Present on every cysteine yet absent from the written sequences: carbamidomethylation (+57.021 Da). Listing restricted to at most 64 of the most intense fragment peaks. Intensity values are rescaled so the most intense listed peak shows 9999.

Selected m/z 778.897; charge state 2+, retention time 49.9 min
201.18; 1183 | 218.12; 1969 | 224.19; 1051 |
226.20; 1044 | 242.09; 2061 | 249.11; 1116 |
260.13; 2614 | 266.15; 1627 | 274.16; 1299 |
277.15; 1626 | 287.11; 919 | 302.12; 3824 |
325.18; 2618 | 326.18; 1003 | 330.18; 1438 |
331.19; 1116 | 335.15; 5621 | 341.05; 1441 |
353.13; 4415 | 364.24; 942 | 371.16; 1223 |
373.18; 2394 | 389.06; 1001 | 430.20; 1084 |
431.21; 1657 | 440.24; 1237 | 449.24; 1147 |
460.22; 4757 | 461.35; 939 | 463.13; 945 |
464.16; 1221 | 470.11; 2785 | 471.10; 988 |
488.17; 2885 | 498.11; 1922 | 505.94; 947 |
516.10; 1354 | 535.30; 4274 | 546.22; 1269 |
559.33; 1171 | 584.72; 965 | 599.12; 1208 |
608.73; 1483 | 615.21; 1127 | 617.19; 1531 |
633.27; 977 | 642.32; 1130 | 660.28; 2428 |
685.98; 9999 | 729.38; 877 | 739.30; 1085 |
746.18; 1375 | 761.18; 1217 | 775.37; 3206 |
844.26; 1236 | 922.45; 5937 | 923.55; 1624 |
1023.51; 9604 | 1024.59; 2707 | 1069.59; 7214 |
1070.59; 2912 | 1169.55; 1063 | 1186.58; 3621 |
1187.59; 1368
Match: EGPSYTFDTVSLLK
Estimated probability: 99%
Next best: nothing close
Modifications: none; Calculated mass: 1555.7770 Da; Share of listed intensity explained: 47%; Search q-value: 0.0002; Source protein: Nicotinate-nucleotide adenylyltransferase (nadD, P54455); Residues: 80-93; Taxon: Bacillus subtilis
Fragment assignments: y2-H2O at 242.09; y2 at 260.13; b4-H2O at 353.13; b4 at 371.16; y3 at 373.18; y4 at 460.22; y4 13C at 461.35; b5-H2O at 516.10; y5 at 559.33; b6-H2O at 617.19; y6-H2O at 642.32; y6 at 660.28; y12^2+ at 685.98; y7 at 775.37; y8 at 922.45; y8 13C at 923.55; y9 at 1023.51; y9 13C at 1024.59; y10-NH3 at 1169.55; y10 at 1186.58; y10 13C at 1187.59

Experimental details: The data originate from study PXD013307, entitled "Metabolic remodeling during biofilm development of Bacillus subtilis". Material from Bacillus subtilis subsp. subtilis NCIB 3610 = ATCC 6051 = DSM 10 was analysed. Cleaved with trypsin. Fragmentation by HCD. The fragment scans are low resolution (about ±0.5 m/z).